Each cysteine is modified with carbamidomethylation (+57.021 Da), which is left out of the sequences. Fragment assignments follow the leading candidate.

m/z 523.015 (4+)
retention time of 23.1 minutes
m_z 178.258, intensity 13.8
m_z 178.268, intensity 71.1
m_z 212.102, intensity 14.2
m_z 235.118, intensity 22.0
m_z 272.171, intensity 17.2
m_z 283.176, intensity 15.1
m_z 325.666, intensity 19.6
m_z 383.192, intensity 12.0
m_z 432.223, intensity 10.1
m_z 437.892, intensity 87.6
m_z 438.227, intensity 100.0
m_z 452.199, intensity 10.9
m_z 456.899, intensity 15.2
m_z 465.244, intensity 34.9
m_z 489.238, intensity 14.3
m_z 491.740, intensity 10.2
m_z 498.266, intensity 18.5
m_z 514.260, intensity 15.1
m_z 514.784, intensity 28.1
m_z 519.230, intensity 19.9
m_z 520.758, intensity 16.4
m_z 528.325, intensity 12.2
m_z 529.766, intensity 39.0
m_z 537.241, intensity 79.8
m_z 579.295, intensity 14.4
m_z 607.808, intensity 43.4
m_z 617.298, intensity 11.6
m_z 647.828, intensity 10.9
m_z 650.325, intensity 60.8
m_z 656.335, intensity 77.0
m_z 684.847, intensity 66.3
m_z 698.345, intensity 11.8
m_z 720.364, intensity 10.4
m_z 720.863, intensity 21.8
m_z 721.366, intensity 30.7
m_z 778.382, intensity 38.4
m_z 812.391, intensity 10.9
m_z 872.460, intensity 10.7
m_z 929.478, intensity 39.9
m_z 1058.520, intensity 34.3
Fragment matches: 212.102: internal GPG, 235.118: b2+, 272.171: y2+, 325.666: b6++, 383.192: internal PGVE, 437.892: y13+++, 438.227: y13+++ M+1, 456.899: y14+++, 465.244: y9++, 519.230: b5-H2O+, 520.758: y10-H2O++, 528.325: y4+, 529.766: y10++, 537.241: b5+, 579.295: y11++, 607.808: y12++, 650.325: b6+, 656.335: y13++, 684.847: y14++, 720.364: y15++, 721.366: b7+, 778.382: b8+, 872.460: y8+, 929.478: y9+, 1058.520: y10+
Putative peptide: HPSSQLAGPGVEGGEGTQKPR [firm]
Mods: none
Calculated mass: 2088.0348 Da
Explained intensity: 77%
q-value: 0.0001
Source protein: Proline rich transmembrane protein 2 (PRRT2, A0A096NMJ3)
Protein positions: 246-266
Stretches of unproven order: H1-P2, S3-Q5, G14-T17, Q18-K19, P20-R21

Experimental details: Recorded for this sample: organism: Papio (baboon). Peptides were generated by digestion with trypsin. Run on Orbitrap Fusion Lumos, fragmented with HCD.